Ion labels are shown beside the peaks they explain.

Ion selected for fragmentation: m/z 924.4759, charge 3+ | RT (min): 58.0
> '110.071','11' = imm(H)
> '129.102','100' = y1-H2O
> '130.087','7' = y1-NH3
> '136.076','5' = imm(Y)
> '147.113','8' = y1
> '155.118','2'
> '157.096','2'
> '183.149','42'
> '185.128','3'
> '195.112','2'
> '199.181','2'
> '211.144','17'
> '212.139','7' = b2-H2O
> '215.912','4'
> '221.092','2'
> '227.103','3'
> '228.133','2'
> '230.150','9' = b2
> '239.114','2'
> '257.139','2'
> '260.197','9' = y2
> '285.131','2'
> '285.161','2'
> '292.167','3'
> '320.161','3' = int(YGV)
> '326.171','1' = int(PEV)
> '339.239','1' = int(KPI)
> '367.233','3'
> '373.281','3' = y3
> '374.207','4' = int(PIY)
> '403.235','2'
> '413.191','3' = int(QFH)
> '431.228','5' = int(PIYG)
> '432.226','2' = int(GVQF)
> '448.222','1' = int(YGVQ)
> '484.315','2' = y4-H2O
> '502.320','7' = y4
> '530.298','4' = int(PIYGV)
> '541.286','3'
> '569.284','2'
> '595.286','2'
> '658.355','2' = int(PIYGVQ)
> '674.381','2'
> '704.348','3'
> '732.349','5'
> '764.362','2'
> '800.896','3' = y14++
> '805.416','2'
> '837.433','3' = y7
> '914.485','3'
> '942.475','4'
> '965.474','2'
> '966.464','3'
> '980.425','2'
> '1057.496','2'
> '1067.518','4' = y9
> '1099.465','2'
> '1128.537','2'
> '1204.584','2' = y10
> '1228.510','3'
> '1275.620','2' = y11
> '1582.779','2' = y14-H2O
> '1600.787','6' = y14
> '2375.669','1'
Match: TKPIYGVQFHPEVAHTEYGN[Deamidated]EILK
Confidence in the match: near certain
Other candidates: -
PTMs: deamidation on N20
Molecular formula: C128H191N31O38
Calculated monoisotopic mass: 2770.3966 Da
Mass error: +3.3 ppm
Cleavages seen: 10 of 23
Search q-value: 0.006
Protein: GMP synthase [glutamine-hydrolyzing] subunit A (guaAA, Q58970)
Residues: 154-177
Taxon: Methanocaldococcus jannaschii
Measured neutral mass: 2770.406 Da
Order taken from the database: T1-K2, P3-H10, P11-V13, T16-E17, Y18-N20

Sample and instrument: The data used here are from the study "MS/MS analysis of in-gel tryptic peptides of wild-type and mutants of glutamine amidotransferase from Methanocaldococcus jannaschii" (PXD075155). The biological material was derived from Methanocaldococcus jannaschii. Purified protein run on 12% SDS-PAGE, band cut out, reduced with DTT, in-gel trypsin digestion, C18 desalting; nanoLC (PepMap C18, 25 cm) Q Exactive HF, positive mode, data-dependent top-15 HCD MS/MS. Sample conditions: material: purified recombinant glutamine amidotransferase, in-gel tryptic peptides; genotype: D110N substitution. enzyme=trypsin. Note that the instrument was Q Exactive HF.